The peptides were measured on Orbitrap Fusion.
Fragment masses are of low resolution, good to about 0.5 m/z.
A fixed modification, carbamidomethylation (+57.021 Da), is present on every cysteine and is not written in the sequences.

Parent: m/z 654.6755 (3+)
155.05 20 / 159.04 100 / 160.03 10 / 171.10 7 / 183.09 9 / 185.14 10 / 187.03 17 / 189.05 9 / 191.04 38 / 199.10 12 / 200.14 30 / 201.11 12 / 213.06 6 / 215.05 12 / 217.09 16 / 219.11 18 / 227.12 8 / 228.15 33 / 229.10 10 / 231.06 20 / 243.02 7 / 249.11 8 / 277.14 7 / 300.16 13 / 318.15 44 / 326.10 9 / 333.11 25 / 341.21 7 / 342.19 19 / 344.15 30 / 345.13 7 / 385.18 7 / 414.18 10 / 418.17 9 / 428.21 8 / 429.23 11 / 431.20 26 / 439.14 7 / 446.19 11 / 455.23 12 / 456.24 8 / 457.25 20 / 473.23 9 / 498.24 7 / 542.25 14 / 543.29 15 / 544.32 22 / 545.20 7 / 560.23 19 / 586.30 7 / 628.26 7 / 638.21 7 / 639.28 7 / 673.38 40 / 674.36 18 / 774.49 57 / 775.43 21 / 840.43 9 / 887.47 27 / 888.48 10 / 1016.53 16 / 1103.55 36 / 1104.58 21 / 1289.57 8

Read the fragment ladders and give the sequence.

The precursor sits at m/z 654.6755 with charge 3+, so the neutral mass is 1961.005 Da.

From a start of water plus a proton (19.018), the y ions read from the C-terminal end:
y? 155.05: +136.03 = a stretch that the mass alone does not identify
y? 318.15: +163.10 = Y
y? 431.20: +113.05 = L/I
y? 544.32: +113.12 = L/I
y? 673.38: +129.06 = E
y? 774.49: +101.11 = T
y? 887.47: +112.98 = L/I
y? 1016.53: +129.06 = E
y? 1103.55: +87.02 = S
The whole peptide (MH+) lies 858.46 above the last y ion, matching a stretch that the mass alone does not identify

b fragments, read from the N-terminus, starting with one proton (1.007):
b2 219.11: +218.10 = a mass that would fit A + F, or A + M(+15.99), or M + S
b3 333.11: +114.00 = N
b4 446.19: +113.08 = L/I
b5 560.23: +114.04 = N

From b 560.23, y 1103.55 and the neutral mass: 299.24 = a mass that would fit L/I + W

Together the steps give [gap 218.10]NLN[gap 299.24]SELTELLY[gap 136.03], with each open stretch written as its mass. L is written for L/I.

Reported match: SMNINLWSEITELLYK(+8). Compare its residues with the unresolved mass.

SM accounts for the 218.10 gap (calc. 218.073).
LW accounts for the 299.24 gap (calc. 299.163).
K(+8) accounts for the 136.03 gap (calc. 136.109).
The peptide's calculated mass is 1961.006 Da.

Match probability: 0.99
Fragment matches: [(155.05, "y1 +K(+8)"), (318.15, "y2 +Y"), (431.20, "y3 +L"), (544.32, "y4 +L"), (673.38, "y5 +E"), (774.49, "y6 +T"), (887.47, "y7 +I"), (1016.53, "y8 +E"), (1103.55, "y9 +S"), (219.11, "b2 +SM"), (333.11, "b3 +N"), (446.19, "b4 +I"), (560.23, "b5 +N"), (300.16, "y2-18"), (414.18, "y3-17"), (428.21, "b4-18"), (429.23, "b4-17"), (542.25, "b5-18"), (191.04, "a2"), (418.17, "a4"), (543.29, "y9-18^2 or b5-17"), (1289.57, "b11 or y10"), (159.04, "immonium W"), (545.20, "y4+i"), (674.36, "y5+i"), (775.43, "y6+i"), (888.48, "y7+i"), (1104.58, "y9+i")]